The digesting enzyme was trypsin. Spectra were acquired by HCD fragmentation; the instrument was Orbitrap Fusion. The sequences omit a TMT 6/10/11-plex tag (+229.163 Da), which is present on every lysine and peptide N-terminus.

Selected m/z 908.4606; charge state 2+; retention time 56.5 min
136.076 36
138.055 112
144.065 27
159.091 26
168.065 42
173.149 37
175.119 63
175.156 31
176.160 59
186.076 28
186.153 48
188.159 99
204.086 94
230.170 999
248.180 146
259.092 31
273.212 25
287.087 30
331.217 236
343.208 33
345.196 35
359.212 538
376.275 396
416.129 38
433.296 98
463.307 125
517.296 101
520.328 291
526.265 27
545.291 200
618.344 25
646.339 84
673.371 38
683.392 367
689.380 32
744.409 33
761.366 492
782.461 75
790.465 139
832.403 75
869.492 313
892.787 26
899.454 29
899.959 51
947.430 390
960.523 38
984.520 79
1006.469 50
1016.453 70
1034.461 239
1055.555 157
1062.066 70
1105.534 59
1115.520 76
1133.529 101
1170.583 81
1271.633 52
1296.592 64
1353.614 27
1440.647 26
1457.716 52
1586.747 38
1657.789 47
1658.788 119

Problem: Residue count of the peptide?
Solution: It contains 12 residues.

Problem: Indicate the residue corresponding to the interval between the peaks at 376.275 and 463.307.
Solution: The difference is 87.032, which corresponds to serine (S), residue mass 87.032.

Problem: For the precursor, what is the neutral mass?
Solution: It comes to 1814.907 Da, via (m/z − 1.00728) × 2.

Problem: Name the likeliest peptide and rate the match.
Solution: EWTDADSVYGSK
Est. probability: 99%
Alternatives: nothing close

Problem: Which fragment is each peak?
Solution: 136.076 [imm(Y)], 159.091 [imm(W)], 230.170 [whole tag], 331.217 [a1], 359.212 [b1], 376.275 [y1], 463.307 [y2], 517.296 [a2], 520.328 [y3], 545.291 [b2], 618.344 [a3], 646.339 [b3], 683.392 [y4], 761.366 [b4], 782.461 [y5], 832.403 [b5], 869.492 [y6], 899.454 [precursor-H2O(2+)], 899.959 [precursor-H2O(2+) isotope], 947.430 [b6], 984.520 [y7], 1006.469 [a7], 1016.453 [b7-H2O], 1034.461 [b7], 1055.555 [y8], 1105.534 [a8], 1115.520 [b8-H2O], 1133.529 [b8], 1170.583 [y9], 1271.633 [y10], 1296.592 [b9], 1353.614 [b10], 1440.647 [b11], 1457.716 [y11]

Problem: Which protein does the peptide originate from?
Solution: Glutaminyl-peptide cyclotransferase (QC, Q9VRQ9), residues 175 to 186.

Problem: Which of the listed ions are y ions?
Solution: y1, y2, y3, y4, y5, y6, y7, y8, y9, y10 and y11.

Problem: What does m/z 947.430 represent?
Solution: The ion at m/z 947.430 is b6, corresponding to the first 6 residues (EWTDAD), charge 1+.